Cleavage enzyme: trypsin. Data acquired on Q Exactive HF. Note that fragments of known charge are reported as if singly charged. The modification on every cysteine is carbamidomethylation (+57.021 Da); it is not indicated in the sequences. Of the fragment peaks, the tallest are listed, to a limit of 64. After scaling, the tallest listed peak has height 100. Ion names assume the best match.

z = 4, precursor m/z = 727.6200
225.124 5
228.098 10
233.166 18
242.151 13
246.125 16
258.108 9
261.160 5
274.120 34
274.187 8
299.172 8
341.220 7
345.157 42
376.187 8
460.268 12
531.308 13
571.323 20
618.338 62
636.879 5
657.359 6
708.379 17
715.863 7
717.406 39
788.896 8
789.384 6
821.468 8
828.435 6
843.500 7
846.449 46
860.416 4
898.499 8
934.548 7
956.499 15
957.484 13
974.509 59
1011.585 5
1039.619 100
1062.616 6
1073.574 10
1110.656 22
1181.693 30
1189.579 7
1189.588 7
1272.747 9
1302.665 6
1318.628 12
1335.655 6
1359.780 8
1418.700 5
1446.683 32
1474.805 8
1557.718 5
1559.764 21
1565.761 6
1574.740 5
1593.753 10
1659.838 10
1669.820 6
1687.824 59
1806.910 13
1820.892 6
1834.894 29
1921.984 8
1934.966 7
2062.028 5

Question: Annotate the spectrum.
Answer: 274.187 y_2, 460.268 y_3, 531.308 y_4, 618.338 y_5, 717.406 y_6, 846.449 y_7, 974.509 y_8, 1073.574 y_9, 242.151 b_2, 299.172 b_3, 828.435 b_8, 1189.579 b_11, 1302.665 b_12, 715.863 b_13++, 1559.764 b_14, 1687.824 b_15, 1834.894 b_16, 2062.028 b_18, 956.499 y_8-H2O, 957.484 y_8-NH3, 225.124 b_2-NH3, 1669.820 b_15-H2O, 1659.838 a_15, 1806.910 a_16, 258.108 internal QE, 345.157 internal SAW

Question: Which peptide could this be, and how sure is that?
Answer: IQGMLVADHSHLQEQFVQEVSAWVR
Chance of being right: 0.99